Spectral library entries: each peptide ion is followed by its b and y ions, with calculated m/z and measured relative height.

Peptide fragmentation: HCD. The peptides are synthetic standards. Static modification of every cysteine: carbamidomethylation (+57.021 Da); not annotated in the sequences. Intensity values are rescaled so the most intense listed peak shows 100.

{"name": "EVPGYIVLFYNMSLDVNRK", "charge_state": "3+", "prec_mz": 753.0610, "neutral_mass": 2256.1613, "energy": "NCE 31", "MZ": [147.113, 229.118, 258.666, 316.180, 372.722, 416.238, 417.257, 481.758, 516.325, 538.779, 620.311, 631.352, 693.845, 744.436, 750.387, 799.922, 831.468, 856.464, 937.995, 962.509, 966.506, 1015.032, 1076.552, 1239.615, 1386.683, 1499.767, 1598.836], "intensity": [15, 43, 11, 4, 10, 8, 24, 10, 44, 16, 33, 56, 54, 48, 86, 100, 73, 50, 27, 40, 46, 66, 52, 46, 35, 19, 5], "ion": ["y1", "b2", "y4++", "y5++", "y6++", "y7++", "y3", "y8++", "y4", "y9++", "y10++", "y5", "y11++", "y6", "y12++", "y13++", "y7", "y14++", "y15++", "y8", "y16++", "y17++", "y9", "y10", "y11", "y12", "y13"]}

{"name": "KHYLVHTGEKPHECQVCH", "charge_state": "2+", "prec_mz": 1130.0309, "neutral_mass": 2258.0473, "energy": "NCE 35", "MZ": [156.077, 266.161, 316.107, 415.176, 429.224, 542.309, 641.377, 703.265, 778.436, 879.484, 915.922, 922.947, 972.481, 997.454, 1052.496, 1065.548, 1065.983, 1066.419, 1193.643, 1194.514], "intensity": [27, 35, 66, 18, 32, 45, 61, 28, 53, 22, 18, 17, 39, 67, 55, 18, 38, 100, 19, 21], "ion": ["y1", "b2", "y2", "y3", "b3", "b4", "b5", "y5", "b6", "b7", "y15++", "b15++", "b16++", "y16++", "b17++", "b9", "y17++", "y8", "b10", "y9"]}

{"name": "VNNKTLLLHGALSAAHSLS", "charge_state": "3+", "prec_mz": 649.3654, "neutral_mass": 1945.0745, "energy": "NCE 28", "MZ": [106.050, 110.071, 214.119, 219.134, 306.166, 328.162, 393.211, 443.225, 456.257, 514.262, 517.311, 525.770, 545.822, 581.341, 582.312, 585.299, 637.883, 638.854, 681.399, 716.917, 745.920, 752.436, 783.472, 785.415, 809.967, 820.965, 856.452, 866.989, 913.474, 1050.533], "intensity": [3, 100, 25, 5, 5, 7, 3, 15, 6, 7, 13, 17, 10, 19, 4, 4, 6, 5, 3, 14, 22, 45, 7, 9, 6, 8, 10, 13, 29, 10], "ion": ["y1", "imm H", "b2", "y2", "y3", "b3", "y8++", "y4", "b4", "y5", "b9++", "y11++", "b10++", "b11++", "y12++", "y6", "b12++", "y13++", "b13++", "b14++", "y15++", "b15++", "b7", "y8", "y16++", "b16++", "y9", "y17++", "y10", "y11"]}

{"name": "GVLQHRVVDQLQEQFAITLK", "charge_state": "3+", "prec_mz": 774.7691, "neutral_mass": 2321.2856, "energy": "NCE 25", "MZ": [147.113, 157.097, 260.197, 270.181, 346.204, 361.245, 395.738, 398.240, 445.272, 474.329, 502.785, 535.299, 539.301, 545.366, 566.815, 595.843, 623.357, 659.872, 687.386, 691.400, 692.434, 717.385, 751.907, 790.468, 815.937, 820.493, 889.471, 894.504, 924.989, 949.535, 963.034, 981.531, 1004.564, 1027.063, 1032.055, 1077.594, 1083.605, 1088.597, 1132.622, 1190.678, 1245.706, 1318.737, 1373.765, 1433.763], "intensity": [26, 13, 22, 19, 11, 64, 17, 6, 45, 21, 86, 11, 10, 20, 100, 8, 98, 5, 83, 6, 30, 9, 43, 6, 37, 34, 26, 20, 30, 63, 41, 23, 19, 24, 26, 58, 17, 5, 14, 13, 11, 15, 4, 9], "ion": ["y1", "b2", "y2", "b3", "b6++", "y3", "b7++", "b4", "b8++", "y4", "b9++", "b5", "y9++", "y5", "b10++", "y10++", "b11++", "y11++", "b12++", "b6", "y6", "y12++", "b13++", "b7", "b14++", "y7", "b15++", "y15++", "b16++", "y8", "y16++", "b17++", "b9", "y17++", "b18++", "y9", "y18++", "b19++", "b10", "y10", "b11", "y11", "b12", "y12"]}

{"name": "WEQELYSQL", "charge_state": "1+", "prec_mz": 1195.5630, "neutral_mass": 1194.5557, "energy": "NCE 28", "MZ": [260.160, 316.129, 444.188, 573.230, 686.314, 849.378, 936.410, 1064.468], "intensity": [17, 35, 35, 100, 55, 39, 27, 20], "ion": ["y2", "b2", "b3", "b4", "b5", "b6", "b7", "b8"]}

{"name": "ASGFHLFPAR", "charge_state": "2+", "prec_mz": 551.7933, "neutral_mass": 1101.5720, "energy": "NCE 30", "MZ": [159.076, 175.119, 216.098, 246.156, 343.209, 363.166, 370.714, 444.248, 472.759, 490.277, 500.225, 516.275, 603.361, 613.309, 740.420, 760.378, 887.489, 928.468, 944.510], "intensity": [6, 26, 5, 2, 42, 3, 80, 14, 34, 90, 29, 31, 100, 33, 75, 16, 6, 5, 7], "ion": ["b2", "y1", "b3", "y2", "y3", "b4", "y6++", "y7++", "y8++", "y4", "b5", "y9++", "y5", "b6", "y6", "b7", "y7", "b9", "y8"]}

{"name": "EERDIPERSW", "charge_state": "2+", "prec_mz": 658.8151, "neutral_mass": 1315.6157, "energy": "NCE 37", "MZ": [205.097, 259.092, 292.129, 337.666, 415.194, 448.230, 529.773, 530.221, 556.770, 577.273, 594.294, 643.305, 674.326, 740.357, 787.410, 869.400, 902.437], "intensity": [21, 5, 15, 3, 15, 19, 24, 59, 33, 6, 43, 40, 100, 6, 52, 28, 23], "ion": ["y1", "b2", "y2", "y5++", "b3", "y3", "y8++", "b4", "b9++", "y4", "y9++", "b5", "y5", "b6", "y6", "b7", "y7"]}

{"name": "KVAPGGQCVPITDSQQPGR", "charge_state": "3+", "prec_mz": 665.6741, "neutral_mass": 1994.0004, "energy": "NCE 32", "MZ": [175.119, 228.171, 229.130, 232.140, 299.208, 319.685, 329.193, 396.261, 399.700, 449.234, 453.282, 457.252, 497.761, 510.303, 549.781, 585.310, 638.362, 672.342, 787.369, 798.393, 848.907, 888.417, 897.461, 1001.501, 1098.554, 1107.598, 1197.622], "intensity": [4, 3, 2, 1, 19, 4, 24, 4, 10, 4, 1, 8, 5, 4, 14, 6, 14, 30, 20, 22, 1, 59, 28, 11, 100, 3, 1], "ion": ["y1", "b2", "y4++", "y2", "b3", "b7++", "y3", "b4", "b8++", "b9++", "b5", "y4", "b10++", "b6", "y10++", "y5", "b7", "y6", "y7", "b8", "y16++", "y8", "b9", "y9", "y10", "b11", "y11"]}

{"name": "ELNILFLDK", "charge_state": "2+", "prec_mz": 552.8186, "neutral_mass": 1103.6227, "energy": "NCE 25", "MZ": [147.113, 243.134, 262.140, 357.177, 374.734, 375.224, 431.755, 470.261, 488.297, 522.292, 583.345, 635.376, 730.413, 748.460, 862.503, 958.524, 975.587], "intensity": [9, 14, 15, 12, 1, 19, 4, 4, 2, 60, 1, 100, 1, 26, 51, 2, 1], "ion": ["y1", "b2", "y2", "b3", "y6++", "y3", "y7++", "b4", "y8++", "y4", "b5", "y5", "b6", "y6", "y7", "b8", "y8"]}

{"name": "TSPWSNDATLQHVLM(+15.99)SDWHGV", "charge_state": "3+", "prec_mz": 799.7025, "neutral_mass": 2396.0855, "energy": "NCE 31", "MZ": [175.108, 189.087, 312.167, 498.246, 559.251, 598.779, 613.273, 662.809, 700.305, 719.341, 719.351, 769.875, 805.393, 847.340, 862.907, 919.928, 950.431, 960.406, 960.424, 963.444, 1056.484, 1059.493, 1105.010, 1196.552, 1324.610, 1437.676, 1437.694, 1538.742, 1550.760], "intensity": [4, 48, 100, 62, 3, 20, 11, 4, 31, 9, 9, 17, 19, 27, 19, 18, 4, 64, 64, 81, 36, 26, 18, 24, 5, 5, 5, 4, 3], "ion": ["y2", "b2", "y3", "y4", "b5", "y10++", "y5", "y11++", "y6", "b13++", "y12++", "y13++", "y14++", "y7", "y15++", "y16++", "b17++", "b9", "y8", "y17++", "y18++", "y9", "y19++", "y10", "y11", "b13", "y12", "y13", "b14"]}

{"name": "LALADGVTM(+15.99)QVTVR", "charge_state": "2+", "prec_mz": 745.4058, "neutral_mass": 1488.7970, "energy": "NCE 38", "MZ": [175.119, 185.128, 274.187, 298.213, 369.250, 375.235, 425.726, 474.303, 484.277, 541.298, 602.362, 640.366, 741.414, 749.397, 850.445, 949.514, 1006.535, 1121.562, 1192.599, 1305.683], "intensity": [23, 100, 8, 28, 3, 28, 3, 10, 2, 1, 18, 1, 1, 10, 36, 6, 19, 19, 16, 3], "ion": ["y1", "b2", "y2", "b3", "b4", "y3", "y7++", "y4", "b5", "b6", "y5", "b7", "b8", "y6", "y7", "y8", "y9", "y10", "y11", "y12"]}